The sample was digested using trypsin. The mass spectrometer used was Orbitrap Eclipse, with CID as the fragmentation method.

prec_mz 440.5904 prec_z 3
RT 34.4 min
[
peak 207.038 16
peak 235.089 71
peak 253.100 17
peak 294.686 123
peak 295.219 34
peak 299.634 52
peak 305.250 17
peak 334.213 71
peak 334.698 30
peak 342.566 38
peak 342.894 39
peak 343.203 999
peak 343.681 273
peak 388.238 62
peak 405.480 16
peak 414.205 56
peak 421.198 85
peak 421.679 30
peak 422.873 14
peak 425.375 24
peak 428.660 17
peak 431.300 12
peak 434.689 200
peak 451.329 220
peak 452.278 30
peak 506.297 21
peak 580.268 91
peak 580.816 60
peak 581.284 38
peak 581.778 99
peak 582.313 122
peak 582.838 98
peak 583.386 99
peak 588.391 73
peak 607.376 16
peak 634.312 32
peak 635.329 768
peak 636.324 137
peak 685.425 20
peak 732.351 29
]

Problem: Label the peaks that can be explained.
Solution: 451.329 -> y1 +K(tmtpro); 588.391 -> y2 +H; 294.686 -> y2^2; 685.425 -> y3 +P; 506.297 -> b3 +(tmtpro)-GSG; 635.329 -> b4 +E; 334.698 -> y3-NH3^2; 636.324 -> b4 isotope

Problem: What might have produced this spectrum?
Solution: (tmtpro)-GSGEPHK(tmtpro)
Match confidence: 95%

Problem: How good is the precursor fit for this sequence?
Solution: The theoretical value, m/z 440.5903, yields a relative error of +0.2 ppm.

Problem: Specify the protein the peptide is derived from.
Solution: Large ribosomal subunit protein uL11 (rplK, A0A291QE01), residues 91 to 97.

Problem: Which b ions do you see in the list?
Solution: b3 and b4.

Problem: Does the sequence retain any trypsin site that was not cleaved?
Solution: No missed sites.